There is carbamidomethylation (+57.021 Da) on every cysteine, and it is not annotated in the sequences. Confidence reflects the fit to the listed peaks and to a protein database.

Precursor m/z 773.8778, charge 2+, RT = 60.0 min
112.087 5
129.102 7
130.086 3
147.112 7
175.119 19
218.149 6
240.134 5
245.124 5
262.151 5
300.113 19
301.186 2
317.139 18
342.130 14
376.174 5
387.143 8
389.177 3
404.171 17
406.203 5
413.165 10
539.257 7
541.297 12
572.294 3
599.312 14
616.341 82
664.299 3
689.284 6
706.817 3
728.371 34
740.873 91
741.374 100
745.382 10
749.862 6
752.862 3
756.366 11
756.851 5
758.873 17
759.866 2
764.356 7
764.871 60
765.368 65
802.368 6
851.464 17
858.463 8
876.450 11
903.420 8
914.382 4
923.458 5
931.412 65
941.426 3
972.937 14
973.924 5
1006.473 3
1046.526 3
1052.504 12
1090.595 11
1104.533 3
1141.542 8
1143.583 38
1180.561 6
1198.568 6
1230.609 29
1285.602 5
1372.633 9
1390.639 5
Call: CRSPGMLEPLGSSR (very strong, 99%)
Monoisotopic mass: 1545.7392 Da; Precursor mass error: +1.2 ppm; Intensity explained: 55%; Species: Homo sapiens; Precursor neutral mass: 1545.741 Da; Residues the ladder does not order: C1-R2, G5-M6, P9-L10
Assignments:
- imm R-NH3, 112.087
- y1, 175.119
- y2-NH3, 245.124
- y2, 262.151
- b2-NH3, 300.113
- b2, 317.139
- a3, 376.174
- b3-NH3, 387.143
- y4-NH3, 389.177
- b3, 404.171
- y4, 406.203
- y11²⁺, 572.294
- y6-NH3, 599.312
- y6, 616.341
- b6, 689.284
- y7, 745.382
- precursor-H2O²⁺, 764.871
- precursor-NH3²⁺, 765.368
- b7, 802.368
- y8, 858.463
- a8, 903.420
- b8-NH3, 914.382
- b8, 931.412
- y10, 1046.526
- b10, 1141.542
- y11, 1143.583
- b11-H2O, 1180.561
- b11, 1198.568
- y12, 1230.609
- b12, 1285.602
- b13, 1372.633

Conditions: The origin of the sample is Homo sapiens. Sample conditions: strain: HEK293T; material: cells. Peptides were produced with trypsin as the protease. The technique used to fragment the peptides was HCD.